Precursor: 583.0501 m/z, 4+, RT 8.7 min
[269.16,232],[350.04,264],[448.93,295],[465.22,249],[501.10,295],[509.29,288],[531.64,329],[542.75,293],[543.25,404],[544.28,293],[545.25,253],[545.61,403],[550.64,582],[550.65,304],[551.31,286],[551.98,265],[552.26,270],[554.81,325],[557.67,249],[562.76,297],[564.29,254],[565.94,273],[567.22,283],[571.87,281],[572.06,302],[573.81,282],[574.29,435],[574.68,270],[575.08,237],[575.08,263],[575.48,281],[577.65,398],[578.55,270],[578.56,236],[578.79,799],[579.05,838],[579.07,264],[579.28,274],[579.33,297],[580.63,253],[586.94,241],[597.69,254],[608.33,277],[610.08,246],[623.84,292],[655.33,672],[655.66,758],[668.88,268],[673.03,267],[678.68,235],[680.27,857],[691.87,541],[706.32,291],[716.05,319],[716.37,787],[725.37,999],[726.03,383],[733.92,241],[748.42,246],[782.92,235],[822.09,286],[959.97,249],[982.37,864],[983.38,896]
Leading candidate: MYRGGDGPLHVSRGKTNHPLH
P(correct): 0.90
Modifications: none | Formula: C100H157N35O28S | Calculated monoisotopic mass: 2328.1658 Da | Matched intensity: 27% | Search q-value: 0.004 | Protein: Choline dehydrogenase, mitochondrial (Chdh, Q8BJ64)
Fragment matches: 269.16: y2, 465.22: b9-H2O 2+, 531.64: y14 3+, 542.75: b10 2+, 550.64: y15 3+, 573.81: y10 2+, 578.55: precursor-H2O 4+, 578.79: precursor-NH3 4+, 655.33: b18 3+, 680.27: b6, 691.87: y12 2+, 725.37: b20 3+, 748.42: y13 2+

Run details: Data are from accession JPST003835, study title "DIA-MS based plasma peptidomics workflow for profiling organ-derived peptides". Organism(s): Mus musculus. Sample preparation did not include digestion with a protease. Analysis was carried out on timsTOF HT.